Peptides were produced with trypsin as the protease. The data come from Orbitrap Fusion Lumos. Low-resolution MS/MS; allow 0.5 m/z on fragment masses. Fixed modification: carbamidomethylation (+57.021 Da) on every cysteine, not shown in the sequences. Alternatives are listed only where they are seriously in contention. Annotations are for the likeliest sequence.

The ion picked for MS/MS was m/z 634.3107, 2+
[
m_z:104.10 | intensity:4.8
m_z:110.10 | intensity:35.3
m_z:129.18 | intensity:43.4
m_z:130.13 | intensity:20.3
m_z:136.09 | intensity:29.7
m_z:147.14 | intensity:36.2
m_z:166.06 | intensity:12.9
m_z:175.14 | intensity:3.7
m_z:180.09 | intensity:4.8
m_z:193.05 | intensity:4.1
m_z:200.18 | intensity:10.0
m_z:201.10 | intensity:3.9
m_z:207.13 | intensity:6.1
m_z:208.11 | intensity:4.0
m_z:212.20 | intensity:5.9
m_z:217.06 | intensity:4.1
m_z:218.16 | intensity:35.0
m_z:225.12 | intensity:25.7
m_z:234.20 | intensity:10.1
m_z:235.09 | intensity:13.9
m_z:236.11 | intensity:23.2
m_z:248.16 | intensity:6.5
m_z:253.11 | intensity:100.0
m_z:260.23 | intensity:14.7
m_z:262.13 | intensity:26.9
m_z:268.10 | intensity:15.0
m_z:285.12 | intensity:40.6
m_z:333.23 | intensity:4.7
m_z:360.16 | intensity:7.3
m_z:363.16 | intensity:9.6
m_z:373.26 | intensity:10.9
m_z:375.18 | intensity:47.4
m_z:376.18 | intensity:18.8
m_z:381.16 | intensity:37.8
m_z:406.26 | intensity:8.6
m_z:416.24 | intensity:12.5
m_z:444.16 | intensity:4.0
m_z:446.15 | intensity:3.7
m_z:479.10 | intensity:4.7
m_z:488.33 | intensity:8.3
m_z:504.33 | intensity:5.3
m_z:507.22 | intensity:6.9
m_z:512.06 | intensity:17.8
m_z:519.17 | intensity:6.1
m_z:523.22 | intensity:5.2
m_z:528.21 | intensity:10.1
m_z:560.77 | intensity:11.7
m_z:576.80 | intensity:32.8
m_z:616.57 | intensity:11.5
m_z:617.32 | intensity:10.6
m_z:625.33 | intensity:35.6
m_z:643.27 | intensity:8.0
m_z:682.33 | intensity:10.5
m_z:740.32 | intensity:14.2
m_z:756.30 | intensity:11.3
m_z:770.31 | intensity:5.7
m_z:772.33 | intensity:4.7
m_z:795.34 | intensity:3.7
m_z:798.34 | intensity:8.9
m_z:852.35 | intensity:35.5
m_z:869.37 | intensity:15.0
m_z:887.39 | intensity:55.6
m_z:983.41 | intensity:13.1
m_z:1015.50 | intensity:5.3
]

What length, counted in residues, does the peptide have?
The peptide has 10 residues.

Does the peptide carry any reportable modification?
Yes, modified as follows: oxidation on M7 and oxidation on M8.

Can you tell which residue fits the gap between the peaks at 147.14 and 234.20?
The peaks are 87.06 apart, matching serine (S) with residue mass 87.03.

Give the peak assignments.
[(147.14, "y(1)"), (234.20, "y(2)"), (381.16, "y(3)"), (528.21, "y(4)"), (643.27, "y(5)"), (756.30, "y(6)"), (740.32, "b(6)"), (887.39, "b(7)"), (444.16, "b(7) 2+"), (217.06, "y(2)-NH3"), (363.16, "y(3)-H2O"), (869.37, "b(7)-H2O"), (200.18, "a(2)")]

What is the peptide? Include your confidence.
  INQRLDM[Oxidation]M[Oxidation]SK	very high

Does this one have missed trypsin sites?
The count is 1, after R4.

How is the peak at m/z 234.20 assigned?
m/z 234.20 is due to y(2), that is, the last 2 residues (SK), charge 1+.